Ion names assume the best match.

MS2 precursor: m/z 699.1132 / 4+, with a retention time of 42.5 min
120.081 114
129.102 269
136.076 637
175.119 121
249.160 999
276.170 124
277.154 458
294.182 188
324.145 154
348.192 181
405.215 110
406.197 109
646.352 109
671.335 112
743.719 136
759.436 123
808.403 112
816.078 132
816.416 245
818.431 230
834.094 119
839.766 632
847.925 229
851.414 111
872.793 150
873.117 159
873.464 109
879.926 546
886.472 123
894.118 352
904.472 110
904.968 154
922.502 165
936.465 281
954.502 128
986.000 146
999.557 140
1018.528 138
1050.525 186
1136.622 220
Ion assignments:
| m/z | ion |
|---|---|
| 175.119 | y1 |
| 886.472 | y7 |
| 999.557 | y8 |
| 1136.622 | y9 |
| 851.414 | y14^2 |
| 879.926 | y15^2 |
| 936.465 | y16^2 |
| 986.000 | y17^2 |
| 1050.525 | y18^2 |
| 816.078 | y21^3 |
| 839.766 | y22^3 |
| 894.118 | y23^3 |
| 277.154 | b2 |
| 348.192 | b3 |
| 922.502 | b8 |
| 847.925 | y15-64^2 |
| 904.472 | y16-64^2 |
| 1018.528 | y18-64^2 |
| 249.160 | a2 |
| 276.170 | int FK |
| 405.215 | int FKE |
| 120.081 | imm. F |
| 136.076 | imm. Y |
| 816.416 | y21^3+i |
| 904.968 | y16-64^2+i |
First choice: IYAAFKEVLGSGM[Oxidation]HHHLQNNELLR (prob. 99%)
Modified residues: oxidation on M13
Formula: C124H193N37O35S
Calculated mass: 2792.4181 Da
Precursor mass error: +2.0 ppm
Protein's organism: Homo sapiens

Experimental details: Material from Homo sapiens was analysed. enzyme=trypsin. The spectra were recorded with HCD fragmentation.